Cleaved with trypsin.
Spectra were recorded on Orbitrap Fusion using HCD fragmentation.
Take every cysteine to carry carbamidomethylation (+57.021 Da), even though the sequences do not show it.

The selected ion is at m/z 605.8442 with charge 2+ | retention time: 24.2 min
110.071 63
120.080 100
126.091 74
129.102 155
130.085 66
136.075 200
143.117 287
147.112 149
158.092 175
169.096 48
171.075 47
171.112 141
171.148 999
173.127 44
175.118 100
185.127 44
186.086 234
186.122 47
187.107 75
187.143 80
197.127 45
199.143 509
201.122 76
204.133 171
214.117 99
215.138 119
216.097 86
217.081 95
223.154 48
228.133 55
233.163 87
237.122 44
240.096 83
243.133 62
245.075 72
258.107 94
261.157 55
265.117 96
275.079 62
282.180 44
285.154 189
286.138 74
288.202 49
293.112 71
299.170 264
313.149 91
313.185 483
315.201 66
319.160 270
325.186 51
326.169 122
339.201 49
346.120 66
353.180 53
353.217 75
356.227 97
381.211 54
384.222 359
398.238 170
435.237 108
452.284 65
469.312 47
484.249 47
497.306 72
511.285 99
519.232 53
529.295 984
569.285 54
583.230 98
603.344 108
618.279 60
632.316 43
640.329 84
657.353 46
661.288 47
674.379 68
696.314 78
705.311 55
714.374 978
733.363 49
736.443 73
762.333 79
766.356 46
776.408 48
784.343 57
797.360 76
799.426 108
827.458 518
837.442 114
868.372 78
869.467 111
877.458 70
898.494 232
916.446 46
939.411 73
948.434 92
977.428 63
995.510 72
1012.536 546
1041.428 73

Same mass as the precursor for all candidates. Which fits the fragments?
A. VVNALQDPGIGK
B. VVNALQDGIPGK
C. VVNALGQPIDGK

Choice C (VVNALGQPIDGK).

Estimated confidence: confident
Marked peaks:
* 129.102 = y1-H2O
* 130.085 = y1-NH3
* 143.117 = internal LG-CO
* 147.112 = y1
* 158.092 = internal NA-CO
* 171.112 = internal LG
* 171.148 = a2
* 185.127 = internal AL
* 186.086 = internal NA
* 186.122 = y2-H2O
* 187.107 = y2-NH3
* 199.143 = b2
* 204.133 = y2
* 214.117 = internal VN
* 285.154 = internal VNA
* 286.138 = internal IDG
* 299.170 = internal NAL
* 313.185 = b3
* 319.160 = y3
* 326.169 = internal PID
* 339.201 = internal QPI
* 356.227 = a4
* 384.222 = b4
* 398.238 = internal VNAL
* 469.312 = a5
* 497.306 = b5
* 511.285 = y5-H2O
* 529.295 = y5
* 640.329 = y6-NH3
* 657.353 = y6
* 714.374 = y7
* 827.458 = y8
* 898.494 = y9
* 995.510 = y10-NH3
* 1012.536 = y10